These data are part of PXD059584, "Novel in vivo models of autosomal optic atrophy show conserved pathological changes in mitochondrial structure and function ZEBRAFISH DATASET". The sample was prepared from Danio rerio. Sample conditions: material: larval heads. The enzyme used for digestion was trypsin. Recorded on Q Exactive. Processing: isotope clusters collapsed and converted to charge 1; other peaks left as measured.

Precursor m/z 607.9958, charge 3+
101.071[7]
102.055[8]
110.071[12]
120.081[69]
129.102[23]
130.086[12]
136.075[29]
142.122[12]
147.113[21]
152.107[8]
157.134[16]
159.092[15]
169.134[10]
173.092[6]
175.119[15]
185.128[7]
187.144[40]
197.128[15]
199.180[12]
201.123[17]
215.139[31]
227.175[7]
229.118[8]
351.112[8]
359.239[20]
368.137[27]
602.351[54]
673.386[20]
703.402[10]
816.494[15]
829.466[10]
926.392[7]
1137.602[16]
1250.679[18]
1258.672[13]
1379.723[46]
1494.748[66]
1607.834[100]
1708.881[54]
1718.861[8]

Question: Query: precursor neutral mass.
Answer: In daltons, 1820.966, from (m/z − 1.00728) × 3.

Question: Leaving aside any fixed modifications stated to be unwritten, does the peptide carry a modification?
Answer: None to report.

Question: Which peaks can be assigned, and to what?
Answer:
175.119  y(1)
359.239  y(3)
1137.602  y(10)
1250.679  y(11)
1379.723  y(12)
1494.748  y(13)
1607.834  y(14)
1708.881  y(15)
215.139  b(2)
197.128  b(2)-H2O
187.144  a(2)
157.134  int LA-CO
185.128  int LA
201.123  int LS
229.118  int LD
102.055  immonium E
136.075  immonium Y

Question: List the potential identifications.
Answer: LTLDELSTRYGVDLAR
Chance of being right: 0.99